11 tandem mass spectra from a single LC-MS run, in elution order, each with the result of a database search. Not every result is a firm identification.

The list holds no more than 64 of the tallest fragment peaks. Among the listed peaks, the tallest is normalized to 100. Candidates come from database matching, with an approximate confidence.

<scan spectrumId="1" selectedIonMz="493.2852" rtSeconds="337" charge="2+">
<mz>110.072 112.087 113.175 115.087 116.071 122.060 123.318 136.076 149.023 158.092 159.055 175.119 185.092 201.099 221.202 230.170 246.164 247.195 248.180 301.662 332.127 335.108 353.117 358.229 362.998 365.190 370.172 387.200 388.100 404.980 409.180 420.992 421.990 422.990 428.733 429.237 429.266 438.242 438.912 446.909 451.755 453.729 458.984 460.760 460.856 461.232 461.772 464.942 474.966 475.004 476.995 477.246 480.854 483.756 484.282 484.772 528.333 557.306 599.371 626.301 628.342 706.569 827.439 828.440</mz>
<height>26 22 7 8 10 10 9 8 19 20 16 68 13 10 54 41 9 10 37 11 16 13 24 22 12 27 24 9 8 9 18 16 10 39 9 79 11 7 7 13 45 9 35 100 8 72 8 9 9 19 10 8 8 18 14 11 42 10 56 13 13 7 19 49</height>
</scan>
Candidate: unknown

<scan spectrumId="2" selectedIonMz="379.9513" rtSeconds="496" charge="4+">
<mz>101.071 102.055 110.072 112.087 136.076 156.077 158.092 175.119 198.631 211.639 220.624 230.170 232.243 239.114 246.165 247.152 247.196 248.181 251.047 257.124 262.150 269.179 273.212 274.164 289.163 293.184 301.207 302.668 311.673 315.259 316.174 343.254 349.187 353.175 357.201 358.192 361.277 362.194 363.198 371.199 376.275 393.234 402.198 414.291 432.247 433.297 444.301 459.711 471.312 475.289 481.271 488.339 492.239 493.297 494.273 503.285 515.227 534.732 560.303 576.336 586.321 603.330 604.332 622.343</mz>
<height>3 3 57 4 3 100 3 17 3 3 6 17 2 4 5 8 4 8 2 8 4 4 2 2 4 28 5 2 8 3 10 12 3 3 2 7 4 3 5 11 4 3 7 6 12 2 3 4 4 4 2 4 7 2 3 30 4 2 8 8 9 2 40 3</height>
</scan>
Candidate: (+229.16)-IAGQDGDYHRR [very likely, 90%]
Modified residues: a TMT 6/10/11-plex tag on the N-terminus | Share of listed intensity explained: 29% | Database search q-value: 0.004
Peaks accounted for: {"immonium Q": 101.071, "immonium H": 110.072, "immonium R-NH3": 112.087, "immonium Y": 136.076, "y1-NH3": 158.092, "y1": 175.119, "cleaved tag": 230.170, "int(AGQ)": 257.124, "a1": 315.259, "y4^2": 316.174, "b1": 343.254, "y6^2": 402.198, "b2": 414.291, "y7^2": 459.711, "b3": 471.312, "y8-NH3^2": 515.227}

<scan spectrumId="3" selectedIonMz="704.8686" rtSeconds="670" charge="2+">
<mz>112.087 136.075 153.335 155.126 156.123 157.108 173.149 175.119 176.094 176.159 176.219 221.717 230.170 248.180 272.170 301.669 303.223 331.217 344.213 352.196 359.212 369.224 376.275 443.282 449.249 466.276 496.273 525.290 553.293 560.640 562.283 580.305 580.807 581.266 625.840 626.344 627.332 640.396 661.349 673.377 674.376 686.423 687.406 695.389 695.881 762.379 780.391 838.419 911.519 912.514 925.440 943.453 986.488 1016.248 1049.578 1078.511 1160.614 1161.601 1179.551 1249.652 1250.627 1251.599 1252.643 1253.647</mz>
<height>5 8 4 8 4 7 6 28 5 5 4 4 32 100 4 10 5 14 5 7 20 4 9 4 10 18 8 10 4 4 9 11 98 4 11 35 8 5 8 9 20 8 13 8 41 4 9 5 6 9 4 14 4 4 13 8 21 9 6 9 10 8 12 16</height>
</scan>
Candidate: (+229.16)-TSSSSTYPPPR [very likely, 95%]
Modified residues: a TMT 6/10/11-plex tag on the N-terminus | Share of listed intensity explained: 22% | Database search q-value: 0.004
Peaks accounted for: {"immonium R-NH3": 112.087, "immonium Y": 136.075, "y1-H2O": 157.108, "y1": 175.119, "cleaved tag": 230.170, "y2": 272.170, "a1": 303.223, "b1": 331.217, "y3-NH3": 352.196, "y3": 369.224, "y4-NH3": 449.249, "y4": 466.276, "b6-H2O": 762.379, "b6": 780.391, "b7-H2O": 925.440, "b7": 943.453, "y10": 1078.511}

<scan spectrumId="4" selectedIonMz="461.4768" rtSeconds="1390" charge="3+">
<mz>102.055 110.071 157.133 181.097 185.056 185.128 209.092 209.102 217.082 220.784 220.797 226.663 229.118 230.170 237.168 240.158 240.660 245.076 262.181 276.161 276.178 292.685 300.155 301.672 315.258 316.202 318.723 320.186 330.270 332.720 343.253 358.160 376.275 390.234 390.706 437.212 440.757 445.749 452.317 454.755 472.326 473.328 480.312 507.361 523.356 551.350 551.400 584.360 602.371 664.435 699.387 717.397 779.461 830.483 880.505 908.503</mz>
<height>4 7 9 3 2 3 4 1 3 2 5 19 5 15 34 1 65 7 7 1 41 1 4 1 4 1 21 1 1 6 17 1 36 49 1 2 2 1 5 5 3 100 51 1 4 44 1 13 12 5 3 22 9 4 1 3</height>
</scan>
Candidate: unknown
Some peaks fit a peptide that may have been co-isolated: (+229.16)-LHAIDEPK(+229.16)/3 at m/z 460.95, with y1 376.275, y2 473.328, b2 480.312, b3 551.350, y3 602.371, b4 664.435, y4 717.397, b5 779.461, y5 830.483, b6 908.503

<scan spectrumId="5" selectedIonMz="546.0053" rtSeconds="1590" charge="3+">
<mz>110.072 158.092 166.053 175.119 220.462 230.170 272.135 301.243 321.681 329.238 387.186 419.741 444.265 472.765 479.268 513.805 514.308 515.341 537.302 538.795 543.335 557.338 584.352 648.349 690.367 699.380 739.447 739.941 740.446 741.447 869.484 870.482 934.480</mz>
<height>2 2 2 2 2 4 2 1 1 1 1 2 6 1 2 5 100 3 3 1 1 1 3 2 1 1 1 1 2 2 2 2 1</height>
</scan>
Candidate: no confident match

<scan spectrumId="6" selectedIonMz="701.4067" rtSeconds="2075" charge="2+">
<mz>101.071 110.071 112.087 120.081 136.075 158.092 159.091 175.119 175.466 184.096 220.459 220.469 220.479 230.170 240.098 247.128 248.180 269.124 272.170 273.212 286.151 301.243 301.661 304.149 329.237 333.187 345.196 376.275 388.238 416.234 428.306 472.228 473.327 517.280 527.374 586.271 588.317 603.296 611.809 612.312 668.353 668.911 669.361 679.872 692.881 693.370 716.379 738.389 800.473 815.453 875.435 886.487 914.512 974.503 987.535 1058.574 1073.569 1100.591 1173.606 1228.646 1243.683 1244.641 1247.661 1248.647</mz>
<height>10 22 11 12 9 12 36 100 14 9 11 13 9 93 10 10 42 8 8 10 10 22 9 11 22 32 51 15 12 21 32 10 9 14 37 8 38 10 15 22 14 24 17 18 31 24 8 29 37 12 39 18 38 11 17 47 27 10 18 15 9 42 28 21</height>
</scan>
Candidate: no peptide assigned
Some peaks fit a peptide that may have been co-isolated: (+229.16)-DATALVNWQR/2 at m/z 701.89, with y1 175.119, b2 416.234, b3 517.280, b4 588.317, y4 603.296, b6 800.473, y6 815.453, y7 886.487, b7 914.512, y8 987.535, y9 1058.574, b8 1100.591, b9 1228.646

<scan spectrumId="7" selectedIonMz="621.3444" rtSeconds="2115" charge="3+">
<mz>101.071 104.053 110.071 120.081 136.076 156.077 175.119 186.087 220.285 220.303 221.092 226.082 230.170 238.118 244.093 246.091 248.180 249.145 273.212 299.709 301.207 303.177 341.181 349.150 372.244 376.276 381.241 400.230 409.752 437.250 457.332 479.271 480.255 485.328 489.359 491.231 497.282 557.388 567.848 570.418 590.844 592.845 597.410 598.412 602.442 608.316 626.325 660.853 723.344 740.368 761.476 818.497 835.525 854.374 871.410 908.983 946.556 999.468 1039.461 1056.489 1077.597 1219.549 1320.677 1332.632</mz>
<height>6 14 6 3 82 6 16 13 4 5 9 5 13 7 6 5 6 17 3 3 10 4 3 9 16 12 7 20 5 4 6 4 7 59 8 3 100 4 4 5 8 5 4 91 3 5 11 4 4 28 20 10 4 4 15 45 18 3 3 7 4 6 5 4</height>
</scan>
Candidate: no reliable match

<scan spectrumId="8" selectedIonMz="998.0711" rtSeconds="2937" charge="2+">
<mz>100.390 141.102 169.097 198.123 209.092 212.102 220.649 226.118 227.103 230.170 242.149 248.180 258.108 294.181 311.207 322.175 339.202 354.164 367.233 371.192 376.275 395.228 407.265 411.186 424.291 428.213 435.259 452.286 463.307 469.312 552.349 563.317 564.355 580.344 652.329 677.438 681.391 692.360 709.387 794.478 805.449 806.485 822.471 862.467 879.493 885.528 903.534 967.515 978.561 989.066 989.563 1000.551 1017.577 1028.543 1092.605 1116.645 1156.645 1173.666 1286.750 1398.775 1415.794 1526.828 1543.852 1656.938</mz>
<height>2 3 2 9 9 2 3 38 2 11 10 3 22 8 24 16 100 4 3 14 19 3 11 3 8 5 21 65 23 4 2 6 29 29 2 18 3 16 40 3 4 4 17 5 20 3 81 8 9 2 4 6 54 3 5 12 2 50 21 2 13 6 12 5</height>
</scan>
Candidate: no confident match

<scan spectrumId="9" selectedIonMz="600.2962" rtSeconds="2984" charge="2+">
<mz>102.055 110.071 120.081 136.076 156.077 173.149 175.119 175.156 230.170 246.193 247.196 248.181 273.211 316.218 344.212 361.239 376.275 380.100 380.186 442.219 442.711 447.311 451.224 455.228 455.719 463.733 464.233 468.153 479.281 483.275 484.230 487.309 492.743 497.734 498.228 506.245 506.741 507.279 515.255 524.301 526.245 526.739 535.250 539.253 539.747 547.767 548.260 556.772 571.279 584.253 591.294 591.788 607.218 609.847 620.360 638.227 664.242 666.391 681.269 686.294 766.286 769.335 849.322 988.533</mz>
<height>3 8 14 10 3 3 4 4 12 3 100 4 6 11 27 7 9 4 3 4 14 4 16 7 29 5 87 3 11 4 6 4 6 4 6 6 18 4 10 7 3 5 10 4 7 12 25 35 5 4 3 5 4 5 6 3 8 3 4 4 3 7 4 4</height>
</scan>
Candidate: none found

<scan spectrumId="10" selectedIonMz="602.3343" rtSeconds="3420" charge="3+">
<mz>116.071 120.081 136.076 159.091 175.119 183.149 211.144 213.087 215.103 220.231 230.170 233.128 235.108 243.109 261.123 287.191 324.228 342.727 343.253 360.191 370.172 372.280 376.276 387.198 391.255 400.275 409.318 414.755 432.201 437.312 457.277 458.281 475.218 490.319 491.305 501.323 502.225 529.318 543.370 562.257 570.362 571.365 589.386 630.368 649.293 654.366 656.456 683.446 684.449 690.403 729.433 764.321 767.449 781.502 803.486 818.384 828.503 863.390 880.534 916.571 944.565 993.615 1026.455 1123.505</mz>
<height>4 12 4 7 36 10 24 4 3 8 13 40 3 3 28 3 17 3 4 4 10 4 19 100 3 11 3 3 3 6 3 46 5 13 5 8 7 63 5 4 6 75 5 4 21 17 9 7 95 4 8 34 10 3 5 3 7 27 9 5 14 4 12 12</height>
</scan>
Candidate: (+229.16)-FLEALLAGETVPC(+57.02)R [long shot, 35%]
Peaks accounted for: {"immonium F": 120.081, "y1": 175.119, "cleaved tag": 230.170, "y3": 432.201, "b2": 490.319, "b4": 690.403, "b5": 803.486, "y7": 818.384, "b6": 916.571}

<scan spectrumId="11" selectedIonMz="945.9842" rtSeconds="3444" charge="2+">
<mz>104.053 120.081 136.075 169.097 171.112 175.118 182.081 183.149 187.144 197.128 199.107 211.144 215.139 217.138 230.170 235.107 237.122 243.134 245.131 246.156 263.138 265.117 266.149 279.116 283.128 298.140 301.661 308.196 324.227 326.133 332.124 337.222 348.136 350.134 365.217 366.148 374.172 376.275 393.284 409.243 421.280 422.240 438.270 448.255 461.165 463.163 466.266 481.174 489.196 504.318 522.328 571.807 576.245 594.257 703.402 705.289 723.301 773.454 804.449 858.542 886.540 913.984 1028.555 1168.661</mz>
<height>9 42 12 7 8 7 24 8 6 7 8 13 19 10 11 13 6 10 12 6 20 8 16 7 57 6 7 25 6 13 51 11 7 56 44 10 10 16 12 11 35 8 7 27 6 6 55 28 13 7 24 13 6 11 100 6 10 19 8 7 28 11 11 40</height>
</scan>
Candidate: unidentified

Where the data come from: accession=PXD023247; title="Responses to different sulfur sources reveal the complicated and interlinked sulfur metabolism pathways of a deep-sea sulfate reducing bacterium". This one is from Oceanidesulfovibrio marinus. Recorded for this sample: run type: fraction series; strain: CS1; material: cells. Enzyme: trypsin. Spectra from Q Exactive Plus, fragmentation method HCD.